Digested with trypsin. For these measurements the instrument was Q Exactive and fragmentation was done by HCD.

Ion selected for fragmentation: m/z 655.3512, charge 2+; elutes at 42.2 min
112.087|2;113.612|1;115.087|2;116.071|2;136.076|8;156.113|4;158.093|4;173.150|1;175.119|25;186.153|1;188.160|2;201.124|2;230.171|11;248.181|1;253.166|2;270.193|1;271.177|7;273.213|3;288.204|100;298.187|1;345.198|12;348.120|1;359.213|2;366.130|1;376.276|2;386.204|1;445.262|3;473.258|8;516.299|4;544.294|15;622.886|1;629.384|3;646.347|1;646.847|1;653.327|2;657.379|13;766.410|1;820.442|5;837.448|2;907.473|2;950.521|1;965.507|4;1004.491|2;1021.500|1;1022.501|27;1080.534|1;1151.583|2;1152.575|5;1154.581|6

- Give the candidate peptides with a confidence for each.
  1. (tmt)-DQAIYSDIR: 0.99

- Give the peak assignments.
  [(288.204, "y2"), (1022.501, "b7"), (175.119, "y1"), (544.294, "b3"), (657.379, "b4"), (345.198, "b1"), (230.171, "whole tag"), (136.076, "immonium Y"), (473.258, "b2"), (271.177, "y2-NH3"), (820.442, "b5"), (158.093, "y1-NH3"), (965.507, "y8"), (516.299, "a3"), (629.384, "a4"), (445.262, "a2"), (112.087, "immonium R-NH3"), (837.448, "y7"), (907.473, "b6"), (1004.491, "b7-H2O"), (653.327, "y5"), (646.847, "parent-H2O²⁺ M+1"), (366.130, "internal YSD"), (646.347, "parent-H2O²⁺"), (766.410, "y6"), (348.120, "internal YSD-H2O"), (270.193, "y2-H2O"), (386.204, "y3-NH3")]

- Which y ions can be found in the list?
  y1, y2, y5, y6, y7 and y8.

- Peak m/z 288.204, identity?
  m/z 288.204 is identified as y2, representing the last 2 residues (IR), charge 1+.

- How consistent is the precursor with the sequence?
  Calculated m/z 655.3511 implies an error of +0.1 ppm.

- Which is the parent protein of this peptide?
  Proteasome activator complex subunit 2 (PSME2, I3JHK6), residues 201 to 209.